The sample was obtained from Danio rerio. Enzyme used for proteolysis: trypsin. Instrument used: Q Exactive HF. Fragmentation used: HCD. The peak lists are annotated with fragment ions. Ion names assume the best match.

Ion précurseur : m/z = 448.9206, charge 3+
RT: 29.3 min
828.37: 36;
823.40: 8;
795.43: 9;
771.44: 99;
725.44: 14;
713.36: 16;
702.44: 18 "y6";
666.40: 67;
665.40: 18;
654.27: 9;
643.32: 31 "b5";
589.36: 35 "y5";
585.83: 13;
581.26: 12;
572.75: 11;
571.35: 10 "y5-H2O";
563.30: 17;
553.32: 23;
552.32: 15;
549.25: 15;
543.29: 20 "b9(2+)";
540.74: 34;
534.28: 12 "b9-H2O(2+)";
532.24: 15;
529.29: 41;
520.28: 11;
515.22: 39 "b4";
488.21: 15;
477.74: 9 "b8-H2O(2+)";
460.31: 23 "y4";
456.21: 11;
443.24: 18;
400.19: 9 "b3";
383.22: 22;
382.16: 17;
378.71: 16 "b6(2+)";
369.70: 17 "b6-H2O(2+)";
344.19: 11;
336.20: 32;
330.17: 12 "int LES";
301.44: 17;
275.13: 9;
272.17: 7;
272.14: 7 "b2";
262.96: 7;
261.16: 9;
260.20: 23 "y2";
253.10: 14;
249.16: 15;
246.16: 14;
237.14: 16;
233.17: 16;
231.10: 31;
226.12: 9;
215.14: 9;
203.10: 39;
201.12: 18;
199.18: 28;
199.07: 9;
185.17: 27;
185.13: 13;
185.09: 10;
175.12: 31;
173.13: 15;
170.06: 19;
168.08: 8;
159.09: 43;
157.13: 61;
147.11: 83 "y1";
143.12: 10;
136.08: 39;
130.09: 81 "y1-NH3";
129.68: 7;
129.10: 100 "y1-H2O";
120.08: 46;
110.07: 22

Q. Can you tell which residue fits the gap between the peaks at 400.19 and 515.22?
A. The spacing comes out at 115.03. That corresponds to aspartate (D), residue mass 115.03.

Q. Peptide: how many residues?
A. Residue count: 11.

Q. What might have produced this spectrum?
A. DRQDKLESLIK (near certain)